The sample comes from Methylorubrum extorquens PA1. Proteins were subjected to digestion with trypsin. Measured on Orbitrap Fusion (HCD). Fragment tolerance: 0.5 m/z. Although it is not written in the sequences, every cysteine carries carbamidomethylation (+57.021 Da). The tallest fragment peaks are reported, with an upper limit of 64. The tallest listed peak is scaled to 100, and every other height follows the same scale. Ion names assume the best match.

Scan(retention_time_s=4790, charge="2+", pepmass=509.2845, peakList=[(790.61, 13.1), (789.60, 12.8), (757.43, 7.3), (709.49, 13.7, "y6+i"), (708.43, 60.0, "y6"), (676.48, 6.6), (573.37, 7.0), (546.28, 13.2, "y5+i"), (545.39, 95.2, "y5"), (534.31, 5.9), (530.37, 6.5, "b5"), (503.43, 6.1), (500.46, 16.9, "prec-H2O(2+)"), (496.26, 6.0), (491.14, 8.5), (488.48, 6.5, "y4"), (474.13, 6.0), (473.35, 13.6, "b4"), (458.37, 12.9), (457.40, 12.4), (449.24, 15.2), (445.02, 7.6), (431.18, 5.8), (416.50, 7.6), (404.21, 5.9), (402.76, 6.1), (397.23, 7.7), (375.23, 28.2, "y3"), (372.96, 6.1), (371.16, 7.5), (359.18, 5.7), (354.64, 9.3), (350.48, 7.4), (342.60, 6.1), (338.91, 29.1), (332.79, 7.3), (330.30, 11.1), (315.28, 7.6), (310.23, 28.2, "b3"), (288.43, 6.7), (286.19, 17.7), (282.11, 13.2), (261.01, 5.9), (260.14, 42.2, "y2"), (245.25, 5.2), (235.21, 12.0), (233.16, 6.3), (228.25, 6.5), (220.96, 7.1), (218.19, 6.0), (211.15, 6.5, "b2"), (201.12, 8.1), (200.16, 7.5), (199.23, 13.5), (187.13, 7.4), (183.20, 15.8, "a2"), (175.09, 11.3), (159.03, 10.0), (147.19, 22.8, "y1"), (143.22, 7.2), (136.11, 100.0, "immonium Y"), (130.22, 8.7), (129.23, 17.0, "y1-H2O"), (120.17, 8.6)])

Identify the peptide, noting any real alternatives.
1. (-17.03)-QVVYGIDIK: 99%

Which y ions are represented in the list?
y1, y2, y3, y4, y5 and y6.

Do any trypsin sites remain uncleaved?
None.

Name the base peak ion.
That's immonium Y at m/z 136.11, in other words the immonium ion of tyrosine.